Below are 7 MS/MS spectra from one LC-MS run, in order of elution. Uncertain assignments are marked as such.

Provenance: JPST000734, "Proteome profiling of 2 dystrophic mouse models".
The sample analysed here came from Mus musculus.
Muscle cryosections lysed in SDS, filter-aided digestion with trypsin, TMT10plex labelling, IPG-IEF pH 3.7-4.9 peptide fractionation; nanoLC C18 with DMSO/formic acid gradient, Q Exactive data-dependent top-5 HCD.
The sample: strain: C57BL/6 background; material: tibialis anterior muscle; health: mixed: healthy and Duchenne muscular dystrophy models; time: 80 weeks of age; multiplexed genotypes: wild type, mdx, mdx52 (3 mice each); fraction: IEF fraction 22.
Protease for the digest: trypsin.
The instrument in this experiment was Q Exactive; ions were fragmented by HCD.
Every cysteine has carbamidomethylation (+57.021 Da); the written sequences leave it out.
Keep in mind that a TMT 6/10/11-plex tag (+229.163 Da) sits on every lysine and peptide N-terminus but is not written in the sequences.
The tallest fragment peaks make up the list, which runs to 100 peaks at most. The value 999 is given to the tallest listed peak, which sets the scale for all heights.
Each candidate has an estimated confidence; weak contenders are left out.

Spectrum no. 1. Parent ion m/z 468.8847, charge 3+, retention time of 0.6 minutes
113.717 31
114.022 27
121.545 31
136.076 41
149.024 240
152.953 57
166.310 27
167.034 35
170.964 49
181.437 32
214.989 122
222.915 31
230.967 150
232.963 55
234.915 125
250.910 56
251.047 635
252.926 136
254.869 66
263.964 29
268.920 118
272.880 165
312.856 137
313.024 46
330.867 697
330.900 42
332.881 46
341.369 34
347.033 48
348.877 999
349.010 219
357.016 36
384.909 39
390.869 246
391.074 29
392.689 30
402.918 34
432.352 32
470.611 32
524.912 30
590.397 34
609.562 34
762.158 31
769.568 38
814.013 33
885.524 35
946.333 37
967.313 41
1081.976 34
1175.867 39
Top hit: unidentified

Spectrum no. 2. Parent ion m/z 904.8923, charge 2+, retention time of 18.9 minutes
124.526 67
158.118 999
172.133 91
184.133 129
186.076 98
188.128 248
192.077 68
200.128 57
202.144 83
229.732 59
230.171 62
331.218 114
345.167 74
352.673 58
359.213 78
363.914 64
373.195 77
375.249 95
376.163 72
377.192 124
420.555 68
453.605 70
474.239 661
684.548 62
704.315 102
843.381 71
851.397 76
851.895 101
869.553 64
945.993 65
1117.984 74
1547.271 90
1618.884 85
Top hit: no reliable match

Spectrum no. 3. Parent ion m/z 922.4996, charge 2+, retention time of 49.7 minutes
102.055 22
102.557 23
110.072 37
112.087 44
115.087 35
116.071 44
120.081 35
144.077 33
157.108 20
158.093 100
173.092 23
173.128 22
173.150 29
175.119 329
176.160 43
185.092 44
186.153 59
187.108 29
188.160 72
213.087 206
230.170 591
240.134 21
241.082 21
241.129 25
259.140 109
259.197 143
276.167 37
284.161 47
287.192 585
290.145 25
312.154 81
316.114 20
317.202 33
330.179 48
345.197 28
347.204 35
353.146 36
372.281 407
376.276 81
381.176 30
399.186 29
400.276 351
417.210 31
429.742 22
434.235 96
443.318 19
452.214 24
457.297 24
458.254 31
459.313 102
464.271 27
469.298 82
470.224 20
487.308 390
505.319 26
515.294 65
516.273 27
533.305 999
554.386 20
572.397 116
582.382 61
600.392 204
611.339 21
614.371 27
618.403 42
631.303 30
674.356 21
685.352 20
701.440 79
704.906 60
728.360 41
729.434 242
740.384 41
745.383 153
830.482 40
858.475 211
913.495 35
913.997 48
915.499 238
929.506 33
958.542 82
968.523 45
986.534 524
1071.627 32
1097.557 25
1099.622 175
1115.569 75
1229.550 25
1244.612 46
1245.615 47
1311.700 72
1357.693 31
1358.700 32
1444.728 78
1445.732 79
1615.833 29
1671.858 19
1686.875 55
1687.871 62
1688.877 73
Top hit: GISLEEGALPDVSATR
Confidence: confident, 99%
Monoisotopic mass: 1842.9890 Da
From protein: Xin actin-binding repeat-containing protein 1 (Xirp1, O70373)
Explained peaks: 102.055 is imm(E), 112.087 is imm(R-NH3), 157.108 is y1-H2O, 158.093 is y1-NH3, 173.092 is int AT, 175.119 is y1, 185.092 is int PD-CO, 187.108 is int VS, 213.087 is int PD, 230.170 is whole tag, 259.140 is y2-NH3, 259.197 is a1, 276.167 is y2, 287.192 is b1, 312.154 is int PDV, 316.114 is int EEG, 330.179 is y3-NH3, 347.204 is y3, 372.281 is a2, 399.186 is int PDVS, 400.276 is b2, 417.210 is y4-NH3, 429.742 is y8(2+), 434.235 is y4, 459.313 is a3, 469.298 is b3-H2O, 470.224 is int PDVSA, 487.308 is b3, 515.294 is y5-H2O, 516.273 is y5-NH3, 533.305 is y5, 572.397 is a4, 582.382 is b4-H2O, 600.392 is b4, 631.303 is y6-NH3, 701.440 is a5, 728.360 is y7-NH3, 729.434 is b5, 745.383 is y7, 830.482 is a6, 858.475 is b6, 913.495 is parent-H2O(2+), 913.997 is parent-NH3(2+), 915.499 is b7, 929.506 is y9, 958.542 is a8, 968.523 is b8-H2O, 986.534 is b8, 1071.627 is a9, 1097.557 is y11-H2O, 1099.622 is b9, 1115.569 is y11, 1244.612 is y12, 1245.615 is y12 13C, 1311.700 is b11, 1357.693 is y13, 1358.700 is y13 13C, 1444.728 is y14, 1445.732 is y14 13C

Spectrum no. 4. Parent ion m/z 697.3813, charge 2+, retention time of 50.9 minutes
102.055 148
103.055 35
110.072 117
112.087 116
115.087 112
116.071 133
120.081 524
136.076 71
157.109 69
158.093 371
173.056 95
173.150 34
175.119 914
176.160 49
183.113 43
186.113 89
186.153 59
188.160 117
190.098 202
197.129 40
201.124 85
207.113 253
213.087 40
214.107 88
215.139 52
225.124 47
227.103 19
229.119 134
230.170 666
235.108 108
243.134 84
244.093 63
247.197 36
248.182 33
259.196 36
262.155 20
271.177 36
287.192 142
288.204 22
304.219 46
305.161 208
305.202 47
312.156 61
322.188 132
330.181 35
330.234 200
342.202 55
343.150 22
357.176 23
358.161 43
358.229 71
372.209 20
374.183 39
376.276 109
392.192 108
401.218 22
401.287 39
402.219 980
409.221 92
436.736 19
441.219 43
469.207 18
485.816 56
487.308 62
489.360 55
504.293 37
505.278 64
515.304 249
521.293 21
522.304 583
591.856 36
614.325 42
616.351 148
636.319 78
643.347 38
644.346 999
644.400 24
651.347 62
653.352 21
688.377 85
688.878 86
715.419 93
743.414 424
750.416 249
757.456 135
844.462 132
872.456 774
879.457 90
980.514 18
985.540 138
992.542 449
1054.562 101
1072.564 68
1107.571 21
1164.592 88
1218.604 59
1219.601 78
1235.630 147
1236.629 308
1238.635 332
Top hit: GDLEVELSFR
Confidence: confident, 99%
Monoisotopic mass: 1392.7452 Da
From protein: Vinexin (Sorbs3, Q9R1Z8)
Explained peaks: 102.055 is imm(E), 112.087 is imm(R-NH3), 120.081 is imm(F), 157.109 is y1-H2O, 158.093 is y1-NH3, 175.119 is y1, 183.113 is int LS-H2O, 201.124 is int LS, 207.113 is int SF-CO, 215.139 is int LE-CO, 225.124 is int LE-H2O, 229.119 is int DL, 230.170 is whole tag, 235.108 is int SF, 243.134 is int LE, 259.196 is a1, 287.192 is b1, 305.161 is y2-NH3, 322.188 is y2, 342.202 is int LEV, 358.161 is int DLE, 392.192 is y3-NH3, 402.219 is b2, 409.221 is y3, 487.308 is a3, 504.293 is y4-H2O, 505.278 is y4-NH3, 515.304 is b3, 522.304 is y4, 616.351 is a4, 644.346 is b4, 651.347 is y5, 688.377 is parent-H2O(2+), 688.878 is parent-H2O(2+) 13C, 715.419 is a5, 743.414 is b5, 750.416 is y6, 844.462 is a6, 872.456 is b6, 879.457 is y7, 985.540 is b7, 992.542 is y8, 1054.562 is b8-H2O, 1072.564 is b8, 1107.571 is y9

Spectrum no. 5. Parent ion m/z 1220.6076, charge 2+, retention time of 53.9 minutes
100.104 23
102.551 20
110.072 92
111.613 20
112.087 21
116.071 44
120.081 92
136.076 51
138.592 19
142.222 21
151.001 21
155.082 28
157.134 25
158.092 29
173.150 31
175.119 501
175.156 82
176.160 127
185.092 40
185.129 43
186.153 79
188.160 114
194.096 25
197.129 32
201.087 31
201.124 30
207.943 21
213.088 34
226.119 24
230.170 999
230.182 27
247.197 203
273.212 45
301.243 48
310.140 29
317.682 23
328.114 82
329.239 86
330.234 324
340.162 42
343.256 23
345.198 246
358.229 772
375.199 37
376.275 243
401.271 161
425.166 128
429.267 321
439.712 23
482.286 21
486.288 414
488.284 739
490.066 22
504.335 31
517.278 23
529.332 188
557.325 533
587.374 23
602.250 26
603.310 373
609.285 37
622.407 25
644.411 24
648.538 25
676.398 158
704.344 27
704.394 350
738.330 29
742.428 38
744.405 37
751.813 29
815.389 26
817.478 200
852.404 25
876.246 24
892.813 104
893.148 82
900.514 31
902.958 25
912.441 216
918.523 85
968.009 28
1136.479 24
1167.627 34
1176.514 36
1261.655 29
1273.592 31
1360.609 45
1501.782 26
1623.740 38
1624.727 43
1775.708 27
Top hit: QAGAFLTYSSLCPPDDLAER
Confidence: confident, 99%
Monoisotopic mass: 2439.1943 Da
From protein: Polyunsaturated fatty acid lipoxygenase ALOX15 (Alox15, P39654)
Explained peaks: 112.087 is imm(R-NH3), 120.081 is imm(F), 136.076 is imm(Y), 157.134 is int LA-CO, 158.092 is y1-NH3, 175.119 is y1, 185.092 is int PD-CO, 185.129 is int LA, 201.087 is int AE, 201.124 is int SL, 213.088 is int PD, 230.170 is whole tag, 310.140 is int PPD, 328.114 is int PDD, 330.234 is a1, 358.229 is b1, 375.199 is y3, 401.271 is a2, 425.166 is int PPDD, 429.267 is b2, 486.288 is b3, 488.284 is y4, 529.332 is a4, 557.325 is b4, 603.310 is y5, 609.285 is int PPDDLA, 676.398 is a5, 704.394 is b5, 815.389 is y7, 817.478 is b6, 900.514 is b7-H2O, 912.441 is y8, 918.523 is b7, 1623.740 is y14

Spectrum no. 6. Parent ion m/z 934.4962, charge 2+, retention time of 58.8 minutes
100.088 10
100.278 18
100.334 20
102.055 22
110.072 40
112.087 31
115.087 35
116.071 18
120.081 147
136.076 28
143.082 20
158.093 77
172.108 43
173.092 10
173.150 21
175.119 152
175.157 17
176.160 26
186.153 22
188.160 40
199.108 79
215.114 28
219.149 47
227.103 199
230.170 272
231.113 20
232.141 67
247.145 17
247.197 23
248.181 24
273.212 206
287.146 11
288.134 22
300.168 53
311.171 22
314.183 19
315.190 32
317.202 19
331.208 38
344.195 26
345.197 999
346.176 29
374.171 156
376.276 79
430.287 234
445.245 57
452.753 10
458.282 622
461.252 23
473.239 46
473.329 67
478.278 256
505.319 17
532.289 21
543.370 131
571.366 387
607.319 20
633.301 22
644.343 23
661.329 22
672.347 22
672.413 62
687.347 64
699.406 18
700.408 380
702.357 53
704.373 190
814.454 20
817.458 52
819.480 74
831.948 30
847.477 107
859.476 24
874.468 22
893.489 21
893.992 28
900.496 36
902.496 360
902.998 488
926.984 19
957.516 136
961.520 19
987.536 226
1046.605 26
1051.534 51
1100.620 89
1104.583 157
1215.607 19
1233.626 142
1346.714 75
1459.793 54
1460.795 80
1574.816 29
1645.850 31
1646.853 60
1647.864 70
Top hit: DLIEFGM[Oxidation]IPEFVGR
Confidence: confident, 99%
Monoisotopic mass: 1866.9753 Da
From protein: ATP-dependent clpX-like chaperone, mitochondrial (Clpx, Q9JHS4)
Explained peaks: 102.055 is imm(E), 112.087 is imm(R-NH3), 120.081 is imm(F), 158.093 is y1-NH3, 175.119 is y1, 199.108 is int PE-CO, 215.114 is y2-NH3, 219.149 is int FV-CO, 227.103 is int PE, 230.170 is whole tag, 232.141 is y2, 247.145 is int FV, 314.183 is y3-NH3, 317.202 is a1, 331.208 is y3, 345.197 is b1, 374.171 is int PEF, 430.287 is a2, 458.282 is b2, 461.252 is y4-NH3, 473.239 is int PEFV, 478.278 is y4, 543.370 is a3, 571.366 is b3, 607.319 is y5, 672.413 is a4, 687.347 is y6-NH3, 700.408 is b4, 704.373 is y6, 817.458 is y7, 819.480 is a5, 847.477 is b5, 900.496 is y8-CH4SO, 902.496 is parent-CH4SO(2+), 902.998 is parent-CH4SO(2+) 13C, 957.516 is y9-CH4SO, 987.536 is b7-CH4SO, 1051.534 is b7, 1100.620 is b8-CH4SO, 1104.583 is y10-CH4SO, 1233.626 is y11-CH4SO, 1346.714 is y12-CH4SO, 1459.793 is y13-CH4SO, 1460.795 is y13-CH4SO 13C

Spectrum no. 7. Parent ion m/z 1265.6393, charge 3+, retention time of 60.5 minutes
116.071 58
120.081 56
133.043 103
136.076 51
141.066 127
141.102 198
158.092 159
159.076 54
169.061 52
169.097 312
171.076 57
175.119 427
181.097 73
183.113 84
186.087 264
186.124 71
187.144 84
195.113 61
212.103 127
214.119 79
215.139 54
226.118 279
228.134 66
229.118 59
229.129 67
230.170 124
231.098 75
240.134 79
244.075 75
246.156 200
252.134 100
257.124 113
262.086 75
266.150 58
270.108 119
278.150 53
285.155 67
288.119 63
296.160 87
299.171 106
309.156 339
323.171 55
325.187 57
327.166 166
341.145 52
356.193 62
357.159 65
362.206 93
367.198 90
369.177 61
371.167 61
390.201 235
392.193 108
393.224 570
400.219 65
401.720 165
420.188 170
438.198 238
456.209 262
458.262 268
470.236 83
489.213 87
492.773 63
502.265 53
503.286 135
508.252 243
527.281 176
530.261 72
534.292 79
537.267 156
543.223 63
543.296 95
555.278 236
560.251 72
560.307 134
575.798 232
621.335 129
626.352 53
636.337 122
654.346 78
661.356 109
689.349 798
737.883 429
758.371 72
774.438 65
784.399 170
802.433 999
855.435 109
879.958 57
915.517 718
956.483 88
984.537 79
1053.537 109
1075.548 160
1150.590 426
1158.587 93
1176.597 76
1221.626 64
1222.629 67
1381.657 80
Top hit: unassigned